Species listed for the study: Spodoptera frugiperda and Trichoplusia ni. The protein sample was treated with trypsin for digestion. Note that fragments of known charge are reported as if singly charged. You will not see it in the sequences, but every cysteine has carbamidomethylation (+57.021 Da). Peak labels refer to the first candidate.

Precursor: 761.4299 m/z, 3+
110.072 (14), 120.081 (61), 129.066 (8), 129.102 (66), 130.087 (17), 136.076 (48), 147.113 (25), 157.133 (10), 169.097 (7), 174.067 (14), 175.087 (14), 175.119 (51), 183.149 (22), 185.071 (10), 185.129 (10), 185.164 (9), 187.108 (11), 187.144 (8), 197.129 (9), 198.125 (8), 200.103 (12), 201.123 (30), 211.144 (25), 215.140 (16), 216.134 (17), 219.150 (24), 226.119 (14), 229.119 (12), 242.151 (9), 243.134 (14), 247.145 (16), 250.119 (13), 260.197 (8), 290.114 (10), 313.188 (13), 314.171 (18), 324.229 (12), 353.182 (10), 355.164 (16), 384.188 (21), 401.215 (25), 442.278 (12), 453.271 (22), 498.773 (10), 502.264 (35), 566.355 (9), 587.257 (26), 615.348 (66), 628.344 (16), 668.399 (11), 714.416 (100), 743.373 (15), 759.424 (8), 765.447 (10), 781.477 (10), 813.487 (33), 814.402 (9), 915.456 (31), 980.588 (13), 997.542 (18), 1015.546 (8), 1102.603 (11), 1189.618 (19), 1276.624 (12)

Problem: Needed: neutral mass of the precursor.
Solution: From (m/z − 1.00728) × 3 we get 2281.268 Da.

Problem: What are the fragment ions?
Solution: 175.119 (y1 +R) | 401.215 (y3 +PE) | 502.264 (y4 +T) | 615.348 (y5 +I) | 714.416 (y6 +V) | 813.487 (y7 +V) | 1015.546 (y8 +W[+15.9949]) | 1102.603 (y9 +S) | 1189.618 (y10 +S) | 216.134 (b2 +SK) | 313.188 (b3 +P) | 668.399 (b6 +LLE) | 781.477 (b7 +I) | 980.588 (b9 +AQ) | 384.188 (y3-NH3) | 997.542 (y8-H2O) | 198.125 (b2-H2O) | 314.171 (int. EIA) | 324.229 (int. PLL) | 453.271 (int. PLLE) | 566.355 (int. PLLEI)

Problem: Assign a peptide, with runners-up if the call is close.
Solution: SKPLLEIAQLSSW[+15.9949]VVITPER (strong, 90%)

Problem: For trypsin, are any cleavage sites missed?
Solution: Count: 0.

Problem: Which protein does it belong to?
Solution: Piwi-like protein Siwi (LOC118265711, A0A2H1VJ96, Spodoptera frugiperda), residues 514 to 533.

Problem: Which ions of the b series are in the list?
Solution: b2, b3, b6, b7 and b9.

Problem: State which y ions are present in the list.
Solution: y1, y3, y4, y5, y6, y7, y8, y9 and y10.